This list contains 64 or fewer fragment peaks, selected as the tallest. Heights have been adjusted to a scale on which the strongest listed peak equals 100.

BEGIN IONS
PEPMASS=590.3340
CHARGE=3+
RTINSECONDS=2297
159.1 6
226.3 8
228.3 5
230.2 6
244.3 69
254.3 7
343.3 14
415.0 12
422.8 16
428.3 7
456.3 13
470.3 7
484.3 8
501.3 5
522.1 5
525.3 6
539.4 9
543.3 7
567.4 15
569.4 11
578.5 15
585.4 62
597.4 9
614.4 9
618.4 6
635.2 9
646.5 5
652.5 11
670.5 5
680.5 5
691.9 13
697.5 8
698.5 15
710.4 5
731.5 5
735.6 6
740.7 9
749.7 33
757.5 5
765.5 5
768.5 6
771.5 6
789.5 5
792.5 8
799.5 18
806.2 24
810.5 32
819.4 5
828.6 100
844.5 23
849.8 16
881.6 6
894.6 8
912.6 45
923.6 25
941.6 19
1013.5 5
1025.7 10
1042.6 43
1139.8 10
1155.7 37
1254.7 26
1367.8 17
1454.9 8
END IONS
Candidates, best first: {"ASLDNILTIPLMKDPK": "almost certain, 99%"}
Formula: C79H137N19O24S; Calculated monoisotopic mass: 1767.9805 Da; Precursor mass error: -0.2 ppm; Bond coverage: 10 of 15; Measured neutral mass: 1767.980 Da; Residues whose order the peaks leave open: T8-I9, M12-K16
Annotation: y5 at 618.4; y6 +L at 731.5; y7 +P at 828.6; y9 +TI at 1042.6; y9^2+ at 522.1; y10 +L at 1155.7; y10^2+ at 578.5; y11^2+ +I at 635.2; y12^2+ +N at 691.9; y13^2+ +D at 749.7; y14^2+ +L at 806.2; y15^2+ +S at 849.8; b2 +AS at 159.1; b5 +LDN at 501.3; b6 +I at 614.4; y2-H2O at 226.3; y4-NH3 at 470.3; y9-NH3 at 1025.7; y10-H2O^2+ at 569.4; y13-H2O^2+ at 740.7; b3-H2O at 254.3; b5-NH3 at 484.3; b6-NH3 at 597.4; b7-NH3 at 710.4; y2 or a3 at 244.3; b8^2+ or y7^2+ at 415.0; b8-H2O or y7-H2O at 810.5; b9-H2O or y8-H2O at 923.6; y8 or b9 at 941.6

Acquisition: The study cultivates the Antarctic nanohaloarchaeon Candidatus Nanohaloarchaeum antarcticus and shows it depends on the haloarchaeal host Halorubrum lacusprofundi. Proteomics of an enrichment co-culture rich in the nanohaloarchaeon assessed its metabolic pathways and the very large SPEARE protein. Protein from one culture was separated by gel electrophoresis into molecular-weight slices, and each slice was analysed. Recorded for this sample: run type: fraction series; organism: Candidatus Nanohaloarchaeum antarcticus with Halorubrum lacusprofundi (enrichment co-culture); material: cells (whole cell protein extract); extract: SDS-PAGE gel slice, in-gel trypsin digest; fraction: gel slice 52-95 kDa. The sample was digested using trypsin. Instrument: Orbitrap Fusion Lumos. The fragment scans are low resolution (about ±0.5 m/z).